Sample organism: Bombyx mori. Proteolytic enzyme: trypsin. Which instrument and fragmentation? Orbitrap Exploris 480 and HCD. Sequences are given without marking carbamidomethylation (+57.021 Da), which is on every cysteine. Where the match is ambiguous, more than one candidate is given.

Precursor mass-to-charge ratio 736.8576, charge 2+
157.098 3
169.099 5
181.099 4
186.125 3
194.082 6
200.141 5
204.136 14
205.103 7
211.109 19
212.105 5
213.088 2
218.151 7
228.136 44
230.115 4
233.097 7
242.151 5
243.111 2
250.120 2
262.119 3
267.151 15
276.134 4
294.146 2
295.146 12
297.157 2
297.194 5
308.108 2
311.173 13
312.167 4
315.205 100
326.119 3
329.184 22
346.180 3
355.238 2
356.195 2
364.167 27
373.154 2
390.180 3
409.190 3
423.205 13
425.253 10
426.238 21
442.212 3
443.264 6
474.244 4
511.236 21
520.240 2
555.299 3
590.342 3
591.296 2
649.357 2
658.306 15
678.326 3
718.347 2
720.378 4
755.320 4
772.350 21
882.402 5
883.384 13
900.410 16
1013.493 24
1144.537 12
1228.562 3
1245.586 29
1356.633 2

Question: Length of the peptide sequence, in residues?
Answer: 12 residues.

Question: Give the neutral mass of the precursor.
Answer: The expression (m/z − 1.00728) × 2 evaluates to 1471.701 Da.

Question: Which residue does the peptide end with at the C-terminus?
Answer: Lysine [K].

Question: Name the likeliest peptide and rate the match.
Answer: {"VQTMLQNFFCGK": 0.99}

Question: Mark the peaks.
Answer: [(228.136, "b2"), (1245.586, "y10"), (364.167, "y3"), (1013.493, "y8"), (329.184, "b3"), (772.350, "y6"), (511.236, "y4"), (211.109, "b2-NH3"), (900.410, "y7"), (658.306, "y5"), (267.151, "int(FF-CO)"), (204.136, "y2"), (311.173, "b3-H2O"), (883.384, "y7-NH3"), (295.146, "int(FF)"), (1144.537, "y9"), (205.103, "int(TM-CO)"), (233.097, "int(TM)"), (200.141, "a2"), (212.105, "int(QT-H2O)"), (242.151, "int(LQ)"), (230.115, "int(QT)"), (755.320, "y6-NH3"), (474.244, "int(QTML)"), (1228.562, "y10-NH3"), (555.299, "b5-H2O"), (186.125, "y2-H2O"), (262.119, "int(NF)"), (390.180, "int(QNF)"), (346.180, "int(TML)"), (409.190, "int(NFF)"), (678.326, "y11-H2O^2"), (442.212, "b4-H2O"), (308.108, "int(FC)"), (356.195, "int(LQN)"), (243.111, "int(QN)")]

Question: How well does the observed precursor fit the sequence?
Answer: Theoretical m/z = 736.8549, thus error = +3.7 ppm.

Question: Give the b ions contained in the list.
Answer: b2 and b3.

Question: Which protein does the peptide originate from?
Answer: Heat shock protein 70 (A0A8R1WLW2), residues 344 to 355; the same sequence is also encoded elsewhere (other genes: 5).

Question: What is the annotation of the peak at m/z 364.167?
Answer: That peak, m/z 364.167, is y3: the last 3 residues (CGK), charge 1+.